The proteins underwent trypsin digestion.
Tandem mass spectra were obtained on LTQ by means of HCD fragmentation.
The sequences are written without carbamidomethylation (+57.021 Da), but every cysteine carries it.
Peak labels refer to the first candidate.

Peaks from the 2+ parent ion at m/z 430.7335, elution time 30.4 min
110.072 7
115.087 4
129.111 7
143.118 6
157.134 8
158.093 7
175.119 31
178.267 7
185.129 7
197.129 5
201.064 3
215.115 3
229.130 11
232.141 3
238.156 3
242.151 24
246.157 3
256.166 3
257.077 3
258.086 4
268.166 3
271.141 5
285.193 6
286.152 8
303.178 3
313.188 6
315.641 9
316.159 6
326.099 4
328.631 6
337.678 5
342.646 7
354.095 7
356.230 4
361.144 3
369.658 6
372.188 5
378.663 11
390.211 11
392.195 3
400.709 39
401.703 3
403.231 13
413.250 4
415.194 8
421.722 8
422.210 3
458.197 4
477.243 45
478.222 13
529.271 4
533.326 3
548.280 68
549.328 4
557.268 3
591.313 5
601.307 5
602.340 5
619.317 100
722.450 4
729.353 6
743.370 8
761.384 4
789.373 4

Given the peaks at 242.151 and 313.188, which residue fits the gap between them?
They sit 71.037 apart, and that matches alanine (A) (residue mass 71.037).

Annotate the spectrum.
175.119 [y(1) +R], 232.141 [y(2) +G], 303.178 [y(3) +A], 390.211 [y(4) +S], 477.243 [y(5) +S], 548.280 [y(6) +A], 619.317 [y(7) +A], 242.151 [b(3) +AGI], 313.188 [b(4) +A], 158.093 [y(1)-NH3], 215.115 [y(2)-NH3], 286.152 [y(3)-NH3], 601.307 [y(7)-H2O], 285.193 [a(4)], 157.134 [int IA-CO], 185.129 [int IA], 256.166 [int IAA]

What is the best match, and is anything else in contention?
AGIAASSAGR
Confidence in the match: high, 99%

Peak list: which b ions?
b3 and b4.